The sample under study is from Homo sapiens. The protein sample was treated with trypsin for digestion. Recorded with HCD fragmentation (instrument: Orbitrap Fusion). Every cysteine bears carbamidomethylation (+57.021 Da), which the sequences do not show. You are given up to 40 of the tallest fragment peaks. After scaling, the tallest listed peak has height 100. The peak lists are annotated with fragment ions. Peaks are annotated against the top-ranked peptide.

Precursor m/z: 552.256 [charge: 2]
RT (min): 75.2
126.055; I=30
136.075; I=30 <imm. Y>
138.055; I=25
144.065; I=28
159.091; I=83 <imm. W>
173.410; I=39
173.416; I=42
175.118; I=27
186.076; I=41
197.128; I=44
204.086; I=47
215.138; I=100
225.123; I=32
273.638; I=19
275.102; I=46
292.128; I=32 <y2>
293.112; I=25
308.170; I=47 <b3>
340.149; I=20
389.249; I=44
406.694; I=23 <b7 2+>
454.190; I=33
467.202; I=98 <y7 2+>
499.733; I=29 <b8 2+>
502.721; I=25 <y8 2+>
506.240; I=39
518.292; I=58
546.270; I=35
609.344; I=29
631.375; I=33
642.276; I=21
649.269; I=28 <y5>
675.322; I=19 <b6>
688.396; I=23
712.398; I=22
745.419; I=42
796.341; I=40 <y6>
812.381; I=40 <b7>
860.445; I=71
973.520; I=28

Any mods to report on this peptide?
No reportable modification.

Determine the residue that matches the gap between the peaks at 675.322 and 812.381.
For a gap of 137.059, the match is histidine (H), with residue mass 137.059.

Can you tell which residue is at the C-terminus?
It is serine (S).

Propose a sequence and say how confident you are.
VAHFGYHWS (secure, 99%)